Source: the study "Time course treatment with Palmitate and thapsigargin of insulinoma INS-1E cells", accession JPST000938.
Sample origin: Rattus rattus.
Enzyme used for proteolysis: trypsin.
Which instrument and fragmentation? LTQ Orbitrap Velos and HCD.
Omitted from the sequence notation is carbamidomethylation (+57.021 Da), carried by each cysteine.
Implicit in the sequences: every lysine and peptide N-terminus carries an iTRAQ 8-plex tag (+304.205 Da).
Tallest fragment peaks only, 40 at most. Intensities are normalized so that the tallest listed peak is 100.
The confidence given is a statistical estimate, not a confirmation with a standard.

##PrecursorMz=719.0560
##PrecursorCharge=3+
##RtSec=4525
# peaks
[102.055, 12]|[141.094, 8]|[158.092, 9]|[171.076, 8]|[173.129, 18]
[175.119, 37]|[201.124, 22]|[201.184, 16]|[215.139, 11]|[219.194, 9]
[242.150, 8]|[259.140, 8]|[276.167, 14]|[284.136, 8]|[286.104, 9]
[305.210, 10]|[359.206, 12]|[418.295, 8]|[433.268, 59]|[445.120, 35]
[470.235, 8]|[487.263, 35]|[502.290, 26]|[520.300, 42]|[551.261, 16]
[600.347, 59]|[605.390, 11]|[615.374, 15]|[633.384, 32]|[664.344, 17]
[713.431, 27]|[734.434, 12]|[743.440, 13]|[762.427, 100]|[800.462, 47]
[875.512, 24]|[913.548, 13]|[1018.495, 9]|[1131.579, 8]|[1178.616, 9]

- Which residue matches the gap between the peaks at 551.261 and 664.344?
  The gap is 113.083, which matches leucine or isoleucine (L/I), residue mass 113.084.

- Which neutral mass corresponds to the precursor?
  It comes to 2154.146 Da, via (m/z − 1.00728) × 3.

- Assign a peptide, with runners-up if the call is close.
  QSLELTSDLSILQM(+15.99)TR (secure, 99%)

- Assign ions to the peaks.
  {"immonium E": 102.055, "y(1)-NH3": 158.092, "int SL-CO": 173.129, "y(1)": 175.119, "int SL": 201.124, "int LT": 215.139, "int LQ": 242.150, "y(2)-NH3": 259.140, "y(2)": 276.167, "cleaved tag": 305.210, "y(3)-CH4SO": 359.206, "b(1)": 433.268, "y(4)-CH4SO": 487.263, "b(2)-H2O": 502.290, "b(2)": 520.300, "y(4)": 551.261, "y(5)-CH4SO": 600.347, "a(3)": 605.390, "b(3)-H2O": 615.374, "b(3)": 633.384, "y(5)": 664.344, "y(6)-CH4SO": 713.431, "a(4)": 734.434, "b(4)": 762.427, "y(7)-CH4SO": 800.462, "b(5)": 875.512, "y(8)-CH4SO": 913.548, "b(8)": 1178.616}

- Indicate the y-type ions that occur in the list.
  y1, y2, y4 and y5.